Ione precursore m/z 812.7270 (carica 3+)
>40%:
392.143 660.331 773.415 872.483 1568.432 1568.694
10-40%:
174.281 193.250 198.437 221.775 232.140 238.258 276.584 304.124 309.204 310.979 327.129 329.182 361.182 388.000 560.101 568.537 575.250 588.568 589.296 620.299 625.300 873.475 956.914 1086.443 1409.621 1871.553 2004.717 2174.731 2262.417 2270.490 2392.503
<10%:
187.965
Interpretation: SAADMVLADDNFNSIVLAVEEGR
Posterior probability: 90%
Formula: C103H166N28O38S
Calculated mass: 2435.1639 Da
Error: -1.9 ppm
Backbone bonds with an ion: 7 of 22
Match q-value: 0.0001
Measured neutral mass: 2435.159 Da
Stretches of unproven order: S1-V6, L7-I15, V19-E20, G22-R23
Marked peaks: y2 +GR 232.140, y3 +E 361.182, y5 +VE 589.296, y6 +A 660.331, y7 +L 773.415, y8 +V 872.483, b6 575.250, b4-18 327.129, b11-17 1086.443

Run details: Taxonomy: Schistosoma mansoni. Experimental condition: material: esophageal fragment of adult worm; time: adult, 45 days after mouse infection. Enzyme: trypsin. Note that the instrument was Q Exactive HF.